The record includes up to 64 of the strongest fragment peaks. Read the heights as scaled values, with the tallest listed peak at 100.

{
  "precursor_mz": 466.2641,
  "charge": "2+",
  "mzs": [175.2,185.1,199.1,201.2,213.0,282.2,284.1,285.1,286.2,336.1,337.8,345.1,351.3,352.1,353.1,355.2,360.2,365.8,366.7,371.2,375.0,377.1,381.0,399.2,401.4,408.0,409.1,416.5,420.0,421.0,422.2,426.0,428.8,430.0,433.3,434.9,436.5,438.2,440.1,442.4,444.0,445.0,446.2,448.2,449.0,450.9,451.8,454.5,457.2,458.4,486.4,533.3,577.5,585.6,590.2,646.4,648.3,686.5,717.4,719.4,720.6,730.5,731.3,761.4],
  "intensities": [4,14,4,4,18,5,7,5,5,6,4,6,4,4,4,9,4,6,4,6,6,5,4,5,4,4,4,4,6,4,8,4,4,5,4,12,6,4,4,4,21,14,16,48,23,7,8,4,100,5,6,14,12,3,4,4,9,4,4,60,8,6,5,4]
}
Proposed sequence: LGDLSTAVR, probability 0.90
Mods: none | Molecular formula: C39H70N12O14 | Monoisotopic mass: 930.5134 Da | Intensity explained: 26% | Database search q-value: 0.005 | Precursor neutral mass: 930.514 Da
Assignments:
precursor-H2O²⁺: 457.2
y4: 446.2
y5: 533.3
y3: 345.1
b4: 399.2
b3: 286.2
y6: 646.4
y7: 761.4
y1: 175.2

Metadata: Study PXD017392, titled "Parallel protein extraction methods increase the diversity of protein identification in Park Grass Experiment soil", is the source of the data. The sample: organism: uncultivated soil bacteria; material: soil (bacterial protein); setting: grassland soil, untreated control area, 5-10 cm depth. The sample was digested using trypsin. Mass spectrometer used: LTQ Orbitrap. Low-resolution MS/MS; allow 0.5 m/z on fragment masses.